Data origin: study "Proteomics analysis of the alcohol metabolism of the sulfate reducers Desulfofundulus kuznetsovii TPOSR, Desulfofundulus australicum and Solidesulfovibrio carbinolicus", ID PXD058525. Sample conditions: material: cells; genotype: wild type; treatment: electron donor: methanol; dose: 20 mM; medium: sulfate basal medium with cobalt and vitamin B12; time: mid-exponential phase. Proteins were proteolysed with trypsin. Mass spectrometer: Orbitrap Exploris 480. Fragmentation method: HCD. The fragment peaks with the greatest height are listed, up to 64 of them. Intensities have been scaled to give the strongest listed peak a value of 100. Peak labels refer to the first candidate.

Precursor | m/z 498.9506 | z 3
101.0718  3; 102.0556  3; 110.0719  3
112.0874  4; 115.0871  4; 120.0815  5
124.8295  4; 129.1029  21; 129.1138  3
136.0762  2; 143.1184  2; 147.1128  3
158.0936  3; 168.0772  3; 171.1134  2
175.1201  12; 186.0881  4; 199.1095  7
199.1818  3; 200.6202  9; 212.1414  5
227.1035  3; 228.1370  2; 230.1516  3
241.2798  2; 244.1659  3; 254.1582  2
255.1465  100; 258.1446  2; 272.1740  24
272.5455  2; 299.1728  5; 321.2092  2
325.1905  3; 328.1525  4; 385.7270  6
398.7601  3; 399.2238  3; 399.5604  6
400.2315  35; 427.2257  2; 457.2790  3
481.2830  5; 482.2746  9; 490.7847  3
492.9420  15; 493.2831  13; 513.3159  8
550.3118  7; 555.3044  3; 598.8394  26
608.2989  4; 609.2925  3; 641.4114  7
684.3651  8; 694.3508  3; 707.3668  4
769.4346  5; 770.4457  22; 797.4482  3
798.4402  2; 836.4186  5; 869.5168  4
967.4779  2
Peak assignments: y1 175.1201; y4 400.2315; y4++ 200.6202; y5 513.3159; y6 641.4114; y6++ 321.2092; y7 770.4457; y7++ 385.7270; y8 869.5168; y10++ 550.3118; y11++ 598.8394; y11+++ 399.5604; b2 186.0881; b3 299.1728; y9-H2O++ 490.7847; b2-H2O 168.0772; b6-H2O 608.2989; b6-NH3 609.2925; b7-H2O 707.3668; b8-H2O 836.4186; a1 101.0718; a2 158.0936; parent-H2O+++ 492.9420; internal PTE 328.1525; imm E 102.0556; imm R-NH3 112.0874; imm R 129.1138
ID: QGLPTEVEKIPGAR
Match probability: 99%
Other candidates: none in contention
Elemental formula: C65H111N19O21; Calculated monoisotopic mass: 1493.8202 Da; Precursor error: +6.5 ppm; Share of listed intensity explained: 44%; Bond coverage: 9 of 13; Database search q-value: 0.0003; Precursor neutral mass: 1493.830 Da; Residues whose order the peaks leave open: Q1-G2, T5-E6, P11-A13